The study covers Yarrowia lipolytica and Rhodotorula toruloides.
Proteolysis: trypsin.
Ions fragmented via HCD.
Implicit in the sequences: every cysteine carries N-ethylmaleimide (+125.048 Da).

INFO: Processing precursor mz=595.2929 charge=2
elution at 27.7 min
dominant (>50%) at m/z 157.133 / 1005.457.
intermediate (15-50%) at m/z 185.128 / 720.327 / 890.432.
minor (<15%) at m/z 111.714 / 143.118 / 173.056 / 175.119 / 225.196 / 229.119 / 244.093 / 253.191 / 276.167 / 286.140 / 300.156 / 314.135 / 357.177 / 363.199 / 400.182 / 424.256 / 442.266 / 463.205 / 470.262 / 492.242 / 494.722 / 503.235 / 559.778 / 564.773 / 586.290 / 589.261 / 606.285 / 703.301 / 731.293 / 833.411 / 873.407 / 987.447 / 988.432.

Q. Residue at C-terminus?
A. That is arginine (R).

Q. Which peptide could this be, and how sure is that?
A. AIDGLNNESTR
ID confidence: confident

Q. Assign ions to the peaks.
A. 175.119 [y(1) +R] | 276.167 [y(2) +T] | 363.199 [y(3) +S] | 492.242 [y(4) +E] | 606.285 [y(5) +N] | 720.327 [y(6) +N] | 833.411 [y(7) +L] | 890.432 [y(8) +G] | 1005.457 [y(9) +D] | 503.235 [y(9) 2+] | 559.778 [y(10) 2+ +I] | 185.128 [b(2) +AI] | 300.156 [b(3) +D] | 357.177 [b(4) +G] | 470.262 [b(5) +L] | 589.261 [y(5)-NH3] | 703.301 [y(6)-NH3] | 873.407 [y(8)-NH3] | 987.447 [y(9)-H2O] | 988.432 [y(9)-NH3] | 494.722 [y(9)-NH3 2+] | 157.133 [a(2)] | 442.266 [a(5)] | 586.290 [precursor-H2O 2+] | 173.056 [internal DG] | 229.119 [internal ID] | 244.093 [internal NE] | 286.140 [internal IDG] | 400.182 [internal DGLN]

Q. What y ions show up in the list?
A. y1, y2, y3, y4, y5, y6, y7, y8, y9 and y10.